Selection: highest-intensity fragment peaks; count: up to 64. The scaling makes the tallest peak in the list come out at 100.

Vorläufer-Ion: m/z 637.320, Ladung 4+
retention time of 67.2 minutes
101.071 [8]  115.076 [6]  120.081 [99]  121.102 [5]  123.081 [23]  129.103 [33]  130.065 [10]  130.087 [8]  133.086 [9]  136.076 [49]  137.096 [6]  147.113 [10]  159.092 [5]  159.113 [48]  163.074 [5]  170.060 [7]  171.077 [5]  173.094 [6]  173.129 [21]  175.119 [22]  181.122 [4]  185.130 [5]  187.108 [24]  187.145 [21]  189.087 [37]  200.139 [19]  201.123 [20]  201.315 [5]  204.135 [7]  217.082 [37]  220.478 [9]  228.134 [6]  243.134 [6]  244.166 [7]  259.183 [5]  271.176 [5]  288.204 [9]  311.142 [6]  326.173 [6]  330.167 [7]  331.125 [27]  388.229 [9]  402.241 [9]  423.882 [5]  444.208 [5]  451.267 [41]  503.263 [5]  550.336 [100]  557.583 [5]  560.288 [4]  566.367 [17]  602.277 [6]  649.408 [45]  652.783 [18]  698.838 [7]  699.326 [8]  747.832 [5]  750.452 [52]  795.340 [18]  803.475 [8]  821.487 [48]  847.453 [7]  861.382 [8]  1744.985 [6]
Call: SENLGQGDKPDYFSSVATVVYLR with an M+1 precursor
Conf.: 0.90
Backbone bonds with an ion: 10 of 22 | Taxon: Homo sapiens | Observed mass: 2545.251 Da (M+1 peak)
Ion assignments: y1+ +R at 175.12; y2+ +L at 288.20; y3+ +Y at 451.27; y4+ +V at 550.34; y5+ +V at 649.41; y6+ +T at 750.45; y7+ +A at 821.49; b2+ +SE at 217.08; b3+ +N at 331.13; b4+ +L at 444.21; y2-NH3+ at 271.18; y7-H2O+ at 803.48; y7-H2O++ at 402.24; a2+ at 189.09; internal SV-CO at 159.11; internal AT at 173.09; internal TV-CO at 173.13; internal SV at 187.11; internal NL-CO at 200.14; internal TV at 201.12; internal NL at 228.13; immonium Q at 101.07; immonium F at 120.08; immonium Y at 136.08

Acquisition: The biological material was derived from Homo sapiens. Conditions of this sample: tag: HA. For digestion, trypsin was used. The fragments were produced by HCD.